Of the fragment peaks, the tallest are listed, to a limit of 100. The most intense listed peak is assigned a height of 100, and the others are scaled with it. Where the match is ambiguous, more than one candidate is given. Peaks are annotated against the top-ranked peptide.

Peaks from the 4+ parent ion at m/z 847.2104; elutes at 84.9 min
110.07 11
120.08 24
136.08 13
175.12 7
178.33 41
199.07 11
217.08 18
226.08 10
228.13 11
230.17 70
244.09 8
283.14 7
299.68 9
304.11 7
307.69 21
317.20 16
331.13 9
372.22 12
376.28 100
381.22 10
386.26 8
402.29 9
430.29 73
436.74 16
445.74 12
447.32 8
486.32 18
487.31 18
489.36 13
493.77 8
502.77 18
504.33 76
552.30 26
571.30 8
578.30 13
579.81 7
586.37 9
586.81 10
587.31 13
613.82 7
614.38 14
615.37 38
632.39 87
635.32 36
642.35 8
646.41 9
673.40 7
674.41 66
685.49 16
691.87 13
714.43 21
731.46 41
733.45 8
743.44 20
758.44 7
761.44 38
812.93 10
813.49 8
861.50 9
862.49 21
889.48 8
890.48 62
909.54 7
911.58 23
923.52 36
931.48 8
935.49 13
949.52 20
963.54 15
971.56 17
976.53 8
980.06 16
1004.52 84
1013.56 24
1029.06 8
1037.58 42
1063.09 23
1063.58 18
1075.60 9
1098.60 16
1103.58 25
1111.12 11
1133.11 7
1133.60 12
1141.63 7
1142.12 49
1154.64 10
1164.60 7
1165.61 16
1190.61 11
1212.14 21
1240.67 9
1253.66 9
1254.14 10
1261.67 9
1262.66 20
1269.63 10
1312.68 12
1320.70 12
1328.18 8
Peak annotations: 376.28 -> y_1+ +K(tmt); 504.33 -> y_2+ +Q; 632.39 -> y_3+ +Q; 731.46 -> y_4+ +V; 862.49 -> y_5+ +M; 963.54 -> y_6+ +T; 1165.61 -> y_8+ +SD; 1312.68 -> y_9+ +F; 949.52 -> y_12++ +K(tmt)LD; 1013.56 -> y_13++ +Q; 1063.09 -> y_14++ +V; 1098.60 -> y_15++ +A; 1142.12 -> y_16++ +S; 317.20 -> b_1+ +(tmt)-S; 430.29 -> b_2+ +L; 674.41 -> b_4+ +PF; 761.44 -> b_5+ +S; 890.48 -> b_6+ +E; 1004.52 -> b_7+ +N; 1103.58 -> b_8+ +V; 1190.61 -> b_9+ +S; 1261.67 -> b_10+ +A; 923.52 -> b_13++ +VQK(tmt); 980.06 -> b_14++ +L; 1037.58 -> b_15++ +D; 1111.12 -> b_16++ +F; 1154.64 -> b_17++ +S; 1212.14 -> b_18++ +D; 1262.66 -> b_19++ +T; 1328.18 -> b_20++ +M; 486.32 -> y_2-H2O+; 487.31 -> y_2-NH3+; 614.38 -> y_3-H2O+; 615.37 -> y_3-NH3+; 714.43 -> y_4-NH3+; 1133.11 -> y_16-H2O++; 1133.60 -> y_16-NH3++; 743.44 -> b_5-H2O+; 971.56 -> b_14-NH3++; 1029.06 -> b_15-NH3++; 1253.66 -> b_19-H2O++; 1254.14 -> b_19-NH3++; 402.29 -> a_2+; 646.41 -> a_4+; 976.53 -> a_7+; 1075.60 -> a_8+; 199.07 -> int SE-H2O; 217.08 -> int SE; 226.08 -> int EN-H2O; 228.13 -> int VQ; 244.09 -> int EN; 304.11 -> int SDT; 586.37 -> int K(tmt)LD; 120.08 -> Imm-F; 230.17 -> tag ion
Match: (tmt)-SLPFSENVSAVQK(tmt)LDFSDTMVQQK(tmt) (99%)
Precursor mass error: -2.4 ppm | Share of listed intensity explained: 72% | Cleavages seen: 22 of 23 | From protein: Serine/threonine-protein kinase N2 (PKN2, Q16513) | Residues: 21-44 | Species: Homo sapiens | Order not fixed by the main ion series: P3-F4

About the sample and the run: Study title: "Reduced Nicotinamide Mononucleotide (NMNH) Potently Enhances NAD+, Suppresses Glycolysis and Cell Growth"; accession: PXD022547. The sample is from Homo sapiens. The study tests whether reduced nicotinamide mononucleotide (NMNH) raises NAD+ and NADH more strongly than NMN and how it affects glycolysis, the TCA cycle and cell growth. Proteomics of human cultured cells treated with NMNH or control used TMT sixplex labelling, so each run holds a mix of conditions, apparently split into HPLC fractions. Sample conditions: material: cultured cells. The enzyme used for digestion was trypsin. The fragmentation method was HCD, and the measurements were made on Orbitrap Fusion Lumos.